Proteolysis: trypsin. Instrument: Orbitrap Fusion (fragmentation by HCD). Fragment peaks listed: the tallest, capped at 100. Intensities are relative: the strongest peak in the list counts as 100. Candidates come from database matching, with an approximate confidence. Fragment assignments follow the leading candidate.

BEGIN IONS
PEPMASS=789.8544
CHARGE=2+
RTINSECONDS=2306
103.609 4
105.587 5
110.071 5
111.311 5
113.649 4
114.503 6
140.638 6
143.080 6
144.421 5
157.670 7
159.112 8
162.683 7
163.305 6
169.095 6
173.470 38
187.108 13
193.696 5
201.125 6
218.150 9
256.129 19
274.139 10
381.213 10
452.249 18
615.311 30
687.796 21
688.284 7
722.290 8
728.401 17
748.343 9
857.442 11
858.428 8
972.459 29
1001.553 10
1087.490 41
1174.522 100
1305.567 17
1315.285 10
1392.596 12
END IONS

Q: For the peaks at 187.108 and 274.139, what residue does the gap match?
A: Delta = 87.031; match: serine (S) (residue mass 87.032).

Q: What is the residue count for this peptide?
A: The peptide has 14 residues.

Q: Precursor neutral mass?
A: That works out to 1577.694 Da: (m/z − 1.00728) × 2.

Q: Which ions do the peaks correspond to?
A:
159.112: a_2
169.095: b_2-H2O
187.108: b_2
201.125: y_2-NH3
218.150: y_2
256.129: b_3-H2O
274.139: b_3
381.213: y_3
452.249: y_4
615.311: y_5
687.796: y_12-H2O++
688.284: y_12-NH3++
728.401: y_6
857.442: y_7
972.459: y_8
1087.490: y_9
1174.522: y_10
1305.567: y_11
1392.596: y_12

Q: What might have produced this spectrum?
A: VSSMSDDELYAYAK
P(correct): 99%

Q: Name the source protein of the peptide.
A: pyridoxal 5'-phosphate synthase (glutamine hydrolyzing) (snz1, B6JV77), residues 178 to 191.

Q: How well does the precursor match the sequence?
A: The deviation from the calculated m/z of 789.8532 is +1.5 ppm.

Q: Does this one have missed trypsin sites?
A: There are none.

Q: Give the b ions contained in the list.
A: b2 and b3.